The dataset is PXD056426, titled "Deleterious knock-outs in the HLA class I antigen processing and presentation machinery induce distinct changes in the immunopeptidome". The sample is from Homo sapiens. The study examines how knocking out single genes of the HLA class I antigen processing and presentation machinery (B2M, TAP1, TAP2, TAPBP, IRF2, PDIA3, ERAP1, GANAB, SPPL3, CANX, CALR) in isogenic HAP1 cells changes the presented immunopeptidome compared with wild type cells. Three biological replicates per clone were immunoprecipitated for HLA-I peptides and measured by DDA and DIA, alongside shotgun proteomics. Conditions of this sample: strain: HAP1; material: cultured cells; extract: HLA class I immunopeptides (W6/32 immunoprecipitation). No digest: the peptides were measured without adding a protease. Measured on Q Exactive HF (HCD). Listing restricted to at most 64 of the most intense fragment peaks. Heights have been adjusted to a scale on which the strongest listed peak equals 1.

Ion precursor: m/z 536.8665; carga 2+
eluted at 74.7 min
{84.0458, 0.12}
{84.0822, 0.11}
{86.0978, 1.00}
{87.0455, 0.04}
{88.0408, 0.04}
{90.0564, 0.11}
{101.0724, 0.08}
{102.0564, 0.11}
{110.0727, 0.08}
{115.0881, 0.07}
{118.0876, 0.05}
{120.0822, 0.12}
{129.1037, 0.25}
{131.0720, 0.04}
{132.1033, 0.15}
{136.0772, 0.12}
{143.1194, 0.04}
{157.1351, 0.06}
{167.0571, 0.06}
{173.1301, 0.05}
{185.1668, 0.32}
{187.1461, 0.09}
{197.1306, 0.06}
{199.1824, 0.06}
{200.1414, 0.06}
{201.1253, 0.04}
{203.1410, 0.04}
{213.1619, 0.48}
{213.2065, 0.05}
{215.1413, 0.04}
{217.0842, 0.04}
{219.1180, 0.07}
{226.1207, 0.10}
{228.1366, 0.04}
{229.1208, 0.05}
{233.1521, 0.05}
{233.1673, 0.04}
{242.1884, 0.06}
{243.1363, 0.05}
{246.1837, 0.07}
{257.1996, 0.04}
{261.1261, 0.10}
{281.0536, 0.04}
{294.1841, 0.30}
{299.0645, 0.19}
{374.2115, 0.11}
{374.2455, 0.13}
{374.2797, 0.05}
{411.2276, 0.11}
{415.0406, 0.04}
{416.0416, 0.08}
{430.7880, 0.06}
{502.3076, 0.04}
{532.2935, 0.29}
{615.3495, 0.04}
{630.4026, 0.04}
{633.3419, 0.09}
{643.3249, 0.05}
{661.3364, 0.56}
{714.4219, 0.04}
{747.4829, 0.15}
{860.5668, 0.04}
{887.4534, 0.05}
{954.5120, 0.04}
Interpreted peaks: 84.0822 = K-NH3 immonium, 86.0978 = L/I immonium, 118.0876 = y_1, 136.0772 = Y immonium, 185.1668 = a_2, 213.1619 = b_2, 246.1837 = y_2, 374.2115 = int. LPY, 374.2455 = y_6++, 374.2797 = y_3, 430.7880 = y_7++, 502.3076 = int. PYIK, 630.4026 = int. PYIKK, 747.4829 = y_6, 860.5668 = y_7
Match: VLLPYIKKV
Confidence: very likely, 95%
Close rivals: VLLPYLKVK (long shot, 5%)
The fragments do not clearly separate these candidates.
Chemical formula: C54H93N11O11
Monoisotopic mass: 1071.7056 Da
Bond coverage: 5 of 8
Neutral mass: 1071.718 Da
Order not shown by the fragments: V1-L2, P4-I6